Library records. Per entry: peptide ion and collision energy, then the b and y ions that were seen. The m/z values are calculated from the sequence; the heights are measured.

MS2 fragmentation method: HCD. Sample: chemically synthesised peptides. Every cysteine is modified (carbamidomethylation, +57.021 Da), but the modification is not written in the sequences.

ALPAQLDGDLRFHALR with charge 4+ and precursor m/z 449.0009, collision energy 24
- 175.119 (3) "y1+";
- 185.128 (15) "b2+";
- 288.203 (1) "y2+";
- 304.856 (16) "y7+++";
- 359.240 (2) "y3+";
- 362.205 (6) "y9+++";
- 400.548 (2) "y10+++";
- 456.780 (25) "y7++";
- 480.928 (2) "y12+++";
- 504.607 (2) "y13+++";
- 514.293 (3) "y8++";
- 536.958 (100) "y14+++";
- 542.804 (9) "y9++";
- 600.318 (12) "y10++";
- 656.860 (16) "y11++";
- 720.889 (14) "y12++";
- 756.408 (12) "y13++"

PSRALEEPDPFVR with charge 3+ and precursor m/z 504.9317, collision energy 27
- 175.119 (5) "y1+";
- 185.092 (4) "b2+";
- 206.619 (1) "b4++";
- 259.658 (25) "y4++";
- 263.161 (5) "b5++";
- 274.187 (2) "y2+";
- 317.171 (1) "y5++";
- 327.682 (17) "b6++";
- 341.193 (2) "b3+";
- 365.698 (52) "y6++";
- 392.203 (53) "b7++";
- 412.230 (1) "b4+";
- 421.256 (5) "y3+";
- 430.219 (1) "y7++";
- 440.730 (10) "b8++";
- 498.243 (33) "b9++";
- 518.309 (100) "y4+";
- 525.314 (7) "b5+";
- 546.770 (1) "b10++";
- 620.304 (1) "b11++";
- 633.336 (12) "y5+";
- 654.357 (21) "b6+";
- 664.852 (1) "y11++";
- 708.367 (6) "y12++";
- 730.388 (36) "y6+";
- 783.400 (52) "b7+";
- 859.431 (3) "y7+";
- 988.473 (1) "y8+";
- 995.479 (8) "b9+"

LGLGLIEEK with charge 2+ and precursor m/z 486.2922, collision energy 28
- 147.113 (20) "y1+";
- 171.113 (40) "b2+";
- 276.155 (11) "y2+";
- 284.197 (14) "b3+";
- 341.218 (11) "b4+";
- 401.239 (27) "y7++";
- 405.198 (17) "y3+";
- 454.302 (5) "b5+";
- 518.282 (25) "y4+";
- 631.366 (16) "y5+";
- 688.388 (100) "y6+";
- 801.472 (38) "y7+";
- 858.493 (90) "y8+"

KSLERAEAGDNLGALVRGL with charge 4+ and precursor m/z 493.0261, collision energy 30
- 132.102 (2) "y1+";
- 189.123 (1) "y2+";
- 222.650 (1) "y4++";
- 279.192 (10) "y5++";
- 314.711 (2) "y6++";
- 343.221 (1) "y7++";
- 345.224 (5) "y3+";
- 407.725 (1) "b7++";
- 428.890 (1) "b12+++";
- 443.243 (2) "b8++";
- 444.293 (33) "y4+";
- 447.897 (1) "b13+++";
- 471.754 (3) "b9++";
- 529.267 (19) "b10++";
- 557.377 (31) "y5+";
- 586.289 (100) "b11++";
- 594.327 (1) "b17+++";
- 628.414 (18) "y6+";
- 642.831 (6) "b12++";
- 671.341 (18) "b13++";
- 685.436 (43) "y7+";
- 706.860 (11) "b14++";
- 798.520 (1) "y8+";
- 814.442 (1) "b7+";
- 885.479 (1) "b8+";
- 1057.527 (1) "b10+"

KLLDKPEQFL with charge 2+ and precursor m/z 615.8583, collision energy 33
- 132.102 (17) "y1+";
- 242.186 (26) "b2+";
- 279.170 (53) "y2+";
- 355.270 (27) "b3+";
- 407.229 (8) "y3+";
- 412.747 (6) "b7++";
- 470.297 (44) "b4+";
- 476.777 (11) "b8++";
- 550.311 (20) "b9++";
- 598.392 (32) "b5+";
- 633.324 (88) "y5+";
- 695.445 (2) "b6+";
- 761.419 (34) "y6+";
- 824.488 (26) "b7+";
- 876.446 (39) "y7+";
- 952.546 (39) "b8+";
- 989.530 (100) "y8+";
- 1099.615 (7) "b9+";
- 1102.614 (53) "y9+"

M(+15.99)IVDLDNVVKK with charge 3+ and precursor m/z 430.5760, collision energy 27
- 138.108 (1) "y2++";
- 147.113 (22) "y1+";
- 187.642 (2) "y3++";
- 237.176 (8) "y4++";
- 261.127 (27) "b2+";
- 275.208 (25) "y2+";
- 294.197 (32) "y5++";
- 351.711 (21) "y6++";
- 360.195 (17) "b3+";
- 374.276 (71) "y3+";
- 408.253 (50) "y7++";
- 465.766 (69) "y8++";
- 473.345 (23) "y4+";
- 475.222 (23) "b4+";
- 515.301 (100) "y9++";
- 571.843 (11) "y10++";
- 587.388 (20) "y5+";
- 588.306 (6) "b5+";
- 702.414 (16) "y6+";
- 703.333 (4) "b6+";
- 815.499 (10) "y7+";
- 817.376 (4) "b7+";
- 916.444 (1) "b8+";
- 930.525 (14) "y8+";
- 1029.594 (1) "y9+"

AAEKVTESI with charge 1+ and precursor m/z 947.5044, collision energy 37
- 143.081 (57) "b2+";
- 219.134 (10) "y2+";
- 272.124 (32) "b3+";
- 400.219 (24) "b4+";
- 499.287 (100) "b5+";
- 600.335 (11) "b6+"